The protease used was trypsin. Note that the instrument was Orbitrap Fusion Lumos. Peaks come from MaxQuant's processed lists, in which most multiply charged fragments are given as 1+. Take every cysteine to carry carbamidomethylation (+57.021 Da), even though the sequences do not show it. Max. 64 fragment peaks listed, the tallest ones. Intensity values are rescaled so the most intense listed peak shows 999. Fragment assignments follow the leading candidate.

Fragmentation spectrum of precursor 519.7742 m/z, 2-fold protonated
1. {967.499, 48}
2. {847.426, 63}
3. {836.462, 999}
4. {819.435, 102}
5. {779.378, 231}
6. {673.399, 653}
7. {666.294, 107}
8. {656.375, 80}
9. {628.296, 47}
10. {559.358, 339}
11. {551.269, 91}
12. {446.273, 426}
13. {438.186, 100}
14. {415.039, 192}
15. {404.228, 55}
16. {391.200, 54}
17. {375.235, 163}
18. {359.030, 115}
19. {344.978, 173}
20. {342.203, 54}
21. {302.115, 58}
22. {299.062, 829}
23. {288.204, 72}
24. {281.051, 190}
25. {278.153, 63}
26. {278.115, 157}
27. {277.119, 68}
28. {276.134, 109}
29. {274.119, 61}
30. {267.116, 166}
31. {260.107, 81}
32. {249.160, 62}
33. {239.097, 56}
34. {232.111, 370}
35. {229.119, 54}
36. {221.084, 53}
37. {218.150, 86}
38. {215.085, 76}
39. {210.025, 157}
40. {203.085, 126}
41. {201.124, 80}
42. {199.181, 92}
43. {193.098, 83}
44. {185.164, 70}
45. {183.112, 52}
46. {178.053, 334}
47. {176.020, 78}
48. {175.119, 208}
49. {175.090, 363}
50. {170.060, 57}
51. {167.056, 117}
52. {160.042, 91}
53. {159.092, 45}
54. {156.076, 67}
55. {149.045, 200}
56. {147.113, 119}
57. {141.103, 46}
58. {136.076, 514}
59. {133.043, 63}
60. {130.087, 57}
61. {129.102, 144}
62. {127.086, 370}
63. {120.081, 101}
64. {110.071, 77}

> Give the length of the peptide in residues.
A total of 9 residues.

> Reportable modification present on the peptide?
Modifications to report: none.

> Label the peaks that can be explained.
y1 (175.119) | y2 (288.204) | y3 (375.235) | y4 (446.273) | y5 (559.358) | y6 (673.399) | y7 (836.462) | y8 (967.499) | b2 (203.085) | y6-NH3 (656.375) | y7-NH3 (819.435) | a2 (175.090) | int(YNL) (391.200) | immonium Y (136.076)

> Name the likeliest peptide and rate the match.
AMYNLASLR - 0.99

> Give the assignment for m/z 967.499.
m/z 967.499 is y8: the last 8 residues (MYNLASLR), charge 1+.

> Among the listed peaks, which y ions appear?
y1, y2, y3, y4, y5, y6, y7 and y8.